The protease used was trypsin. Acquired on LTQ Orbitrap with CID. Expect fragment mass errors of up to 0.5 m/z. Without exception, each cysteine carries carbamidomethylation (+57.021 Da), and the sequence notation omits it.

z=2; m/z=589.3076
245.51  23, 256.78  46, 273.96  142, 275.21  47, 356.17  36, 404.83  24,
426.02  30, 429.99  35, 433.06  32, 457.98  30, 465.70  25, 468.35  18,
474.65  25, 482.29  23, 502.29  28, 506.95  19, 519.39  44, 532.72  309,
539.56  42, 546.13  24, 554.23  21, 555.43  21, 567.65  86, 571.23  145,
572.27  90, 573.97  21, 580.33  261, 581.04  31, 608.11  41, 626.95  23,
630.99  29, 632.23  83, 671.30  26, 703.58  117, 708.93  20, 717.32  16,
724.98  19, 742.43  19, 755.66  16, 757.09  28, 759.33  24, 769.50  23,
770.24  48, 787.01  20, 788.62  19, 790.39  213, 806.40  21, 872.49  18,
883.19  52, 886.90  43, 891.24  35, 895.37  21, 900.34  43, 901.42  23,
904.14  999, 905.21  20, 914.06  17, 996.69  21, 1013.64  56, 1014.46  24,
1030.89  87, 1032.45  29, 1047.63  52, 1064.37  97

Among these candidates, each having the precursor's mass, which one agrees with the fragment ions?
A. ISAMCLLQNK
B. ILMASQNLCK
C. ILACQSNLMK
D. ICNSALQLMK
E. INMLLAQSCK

D (ICNSALQLMK). b and y ions matched: 3 for A, 2 for B, 5 for C, 11 for D and 2 for E.

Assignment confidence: 99%
Ion assignments:
273.96	b2
457.98	b4-NH3
532.72	y9(2+)
546.13	b5
580.33	precursor-H2O(2+)
632.23	y5
703.58	y6
770.24	b7-NH3
790.39	y7
900.34	b8
901.42	b8+i
904.14	y8
905.21	y8+i
1064.37	y9